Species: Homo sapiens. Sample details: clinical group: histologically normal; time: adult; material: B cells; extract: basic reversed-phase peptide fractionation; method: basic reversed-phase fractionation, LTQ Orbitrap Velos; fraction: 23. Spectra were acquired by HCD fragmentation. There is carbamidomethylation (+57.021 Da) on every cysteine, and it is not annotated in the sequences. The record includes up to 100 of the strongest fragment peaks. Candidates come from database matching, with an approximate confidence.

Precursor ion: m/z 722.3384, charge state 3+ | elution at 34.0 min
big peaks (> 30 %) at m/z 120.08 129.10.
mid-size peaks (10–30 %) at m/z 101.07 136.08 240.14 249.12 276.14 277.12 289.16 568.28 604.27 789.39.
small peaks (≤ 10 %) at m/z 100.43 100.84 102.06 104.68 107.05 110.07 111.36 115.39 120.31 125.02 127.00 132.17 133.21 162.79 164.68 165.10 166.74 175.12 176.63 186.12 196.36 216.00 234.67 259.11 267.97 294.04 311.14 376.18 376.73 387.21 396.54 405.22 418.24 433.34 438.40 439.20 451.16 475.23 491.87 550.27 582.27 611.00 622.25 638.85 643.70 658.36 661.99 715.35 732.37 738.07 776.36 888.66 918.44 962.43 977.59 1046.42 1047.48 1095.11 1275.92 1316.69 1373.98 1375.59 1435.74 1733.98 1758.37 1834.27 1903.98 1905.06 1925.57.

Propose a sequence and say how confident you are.
FEKYFQFQEEGKEGENR
P(correct): 99%

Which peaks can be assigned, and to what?
175.12: y1
289.16: y2
475.23: y4
604.27: y5
732.37: y6
789.39: y7
918.44: y8
1047.48: y9
277.12: b2
405.22: b3
568.28: b4
715.35: b5
259.11: b2-H2O
387.21: b3-H2O
550.27: b4-H2O
249.12: a2
186.12: int(GK)
276.14: int(FQ)
311.14: int(YF)
439.20: int(YFQ)
101.07: immonium Q
102.06: immonium E
120.08: immonium F
136.08: immonium Y

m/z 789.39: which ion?
You are looking at y7 at m/z 789.39, which corresponds to the last 7 residues (GKEGENR), charge 1+.

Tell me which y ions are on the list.
y1, y2, y4, y5, y6, y7, y8 and y9.

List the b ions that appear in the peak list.
b2, b3, b4 and b5.

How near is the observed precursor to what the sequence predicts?
The m/z calculates to 722.3360, so the error is +3.3 ppm.